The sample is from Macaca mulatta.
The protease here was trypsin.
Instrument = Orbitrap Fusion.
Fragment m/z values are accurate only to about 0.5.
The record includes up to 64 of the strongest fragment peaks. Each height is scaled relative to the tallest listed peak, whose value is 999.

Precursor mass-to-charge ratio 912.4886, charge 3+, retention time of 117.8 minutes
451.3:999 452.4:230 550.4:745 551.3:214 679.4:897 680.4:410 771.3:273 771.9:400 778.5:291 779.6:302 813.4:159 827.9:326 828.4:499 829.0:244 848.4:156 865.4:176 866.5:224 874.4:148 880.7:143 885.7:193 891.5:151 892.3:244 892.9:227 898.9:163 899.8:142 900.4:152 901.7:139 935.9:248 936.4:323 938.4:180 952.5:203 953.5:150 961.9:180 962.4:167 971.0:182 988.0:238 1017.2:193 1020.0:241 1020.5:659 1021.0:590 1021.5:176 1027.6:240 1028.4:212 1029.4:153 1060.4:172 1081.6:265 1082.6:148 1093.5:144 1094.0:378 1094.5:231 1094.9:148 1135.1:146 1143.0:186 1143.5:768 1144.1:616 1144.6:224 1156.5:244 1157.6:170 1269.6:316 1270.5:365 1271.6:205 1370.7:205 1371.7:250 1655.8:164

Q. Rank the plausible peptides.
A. (tmtpro)-C(cam)YQGTLEITGGGIESSVEVK(tmtpro) - confident

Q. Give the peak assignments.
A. 451.3: y1 | 452.4: y1 iso1 | 550.4: y2 | 551.3: y2 iso1 | 679.4: y3 | 680.4: y3 iso1 | 771.9: b12 2+ | 778.5: y4 | 813.4: b4 | 827.9: b13 2+ | 865.4: y5 | 892.3: b14 2+ | 936.4: b15 2+ | 952.5: y6 | 953.5: y6 iso1 | 961.9: y16 2+ | 1020.0: b17-H2O 2+ | 1027.6: b6 | 1081.6: y7 | 1082.6: y7 iso1 | 1094.0: b18 2+ | 1143.5: b19 2+ | 1156.5: b7 | 1157.6: b7 iso1 | 1269.6: b8 | 1370.7: b9

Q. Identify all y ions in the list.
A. y1, y2, y3, y4, y5, y6, y7 and y16.

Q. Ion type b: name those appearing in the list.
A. b4, b6, b7, b8, b9, b12, b13, b14, b15, b18 and b19.

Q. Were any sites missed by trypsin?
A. No site was missed.

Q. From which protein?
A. UPAR/Ly6 domain-containing protein (EGK_10689, G7NM75), residues 164 to 183; the same sequence is also encoded elsewhere (other genes: 1).